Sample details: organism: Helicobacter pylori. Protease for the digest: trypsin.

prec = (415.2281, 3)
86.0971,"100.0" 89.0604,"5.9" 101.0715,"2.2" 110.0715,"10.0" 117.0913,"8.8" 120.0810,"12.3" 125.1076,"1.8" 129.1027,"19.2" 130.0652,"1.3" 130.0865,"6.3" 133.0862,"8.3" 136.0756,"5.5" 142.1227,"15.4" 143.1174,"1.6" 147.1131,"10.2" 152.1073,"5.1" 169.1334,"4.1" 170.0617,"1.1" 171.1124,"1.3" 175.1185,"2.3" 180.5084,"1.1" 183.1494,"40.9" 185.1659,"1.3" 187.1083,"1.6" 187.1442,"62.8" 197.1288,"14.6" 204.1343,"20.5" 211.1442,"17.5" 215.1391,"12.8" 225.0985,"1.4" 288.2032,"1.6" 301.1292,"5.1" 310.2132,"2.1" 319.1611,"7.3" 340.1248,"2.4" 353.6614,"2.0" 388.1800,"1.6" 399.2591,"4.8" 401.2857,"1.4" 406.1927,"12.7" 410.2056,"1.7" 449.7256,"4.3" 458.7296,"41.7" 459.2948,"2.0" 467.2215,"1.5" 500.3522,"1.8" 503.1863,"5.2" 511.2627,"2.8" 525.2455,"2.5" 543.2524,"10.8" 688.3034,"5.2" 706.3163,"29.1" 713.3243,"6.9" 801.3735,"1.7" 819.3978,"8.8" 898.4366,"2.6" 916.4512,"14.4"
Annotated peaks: 147.1131 y1 +K | 204.1343 y2 +G | 319.1611 y3 +N[+0.9840] | 406.1927 y4 +S | 543.2524 y5 +H | 706.3163 y6 +Y | 353.6614 y6++ | 819.3978 y7 +I | 410.2056 y7++ | 916.4512 y8 +P | 458.7296 y8++ | 215.1391 b2 +IT | 129.1027 y1-H2O | 130.0865 y1-NH3 | 187.1083 y2-NH3 | 388.1800 y4-H2O | 525.2455 y5-H2O | 688.3034 y6-H2O | 898.4366 y8-H2O | 449.7256 y8-H2O++ | 197.1288 b2-H2O | 310.2132 b3-H2O | 187.1442 a2 | 183.1494 internal LP-CO | 211.1442 internal LP | 225.0985 internal HS | 301.1292 internal YH | 340.1248 internal HSN[+0.9840] | 503.1863 internal YHSN[+0.9840] | 511.2627 internal PIYH | 713.3243 internal PIYHSN[+0.9840] | 86.0971 immonium L/I | 110.0715 immonium H | 136.0756 immonium Y
Sequence: ITLPIYHSN[+0.9840]GK
Assignment confidence: secure
PTMs: deamidation on N9; Intensity explained: 85%; Backbone bonds with an ion: 9 of 10; Measured neutral mass: 1242.662 Da; Order taken from the database: I1-T2